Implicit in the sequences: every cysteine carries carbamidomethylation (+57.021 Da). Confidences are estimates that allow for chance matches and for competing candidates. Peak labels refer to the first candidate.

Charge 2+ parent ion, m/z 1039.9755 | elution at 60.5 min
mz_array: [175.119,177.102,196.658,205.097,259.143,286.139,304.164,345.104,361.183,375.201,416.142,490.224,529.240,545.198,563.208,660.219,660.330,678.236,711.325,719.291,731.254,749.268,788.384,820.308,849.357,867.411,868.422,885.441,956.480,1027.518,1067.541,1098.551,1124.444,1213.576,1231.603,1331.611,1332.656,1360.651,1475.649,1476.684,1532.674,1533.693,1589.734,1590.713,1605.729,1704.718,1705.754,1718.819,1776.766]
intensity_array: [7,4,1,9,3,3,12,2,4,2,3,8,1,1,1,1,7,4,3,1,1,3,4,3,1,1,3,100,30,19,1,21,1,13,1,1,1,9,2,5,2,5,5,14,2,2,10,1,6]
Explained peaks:
ion	m/z
y(9)	885.441
y(10)	956.480
y(12)	1098.551
y(11)	1027.518
y(13)	1213.576
b(3)	304.164
y(14)	1360.651
b(2)	205.097
b(5)	490.224
y(6)	660.330
y(1)	175.119
b(18)	1589.734
a(2)	177.102
y(3)	361.183
y(8)	788.384
y(9)-NH3	868.422
internal VAD	286.139
b(4)	375.201
y(18)	1704.718
y(16)	1532.674
y(15)	1475.649
internal DGGD	345.104
b(6)-H2O	529.240
b(8)	719.291
Peptide call: GFVADGGDFDAAAPGAGIEADR
Probability correct: 99%
Other contenders: n/a
Formula: C89H131N25O33 | Mass error: +1.1 ppm | Matched intensity: 78% | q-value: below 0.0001 | Taxon: Sordaria macrospora | Measured neutral mass: 2077.936 Da | Specificity: one end was not made by the enzyme

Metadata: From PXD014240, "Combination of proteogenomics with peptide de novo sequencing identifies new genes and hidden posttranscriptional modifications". Sample source (organism): Sordaria macrospora. Sample conditions: strain: R19027 (wild type); genotype: wild type; genome: PRJNA391581; material: mycelium; time: 7 days; medium: BMM liquid medium; method: trypsin digestion, pH 8. Digested with trypsin.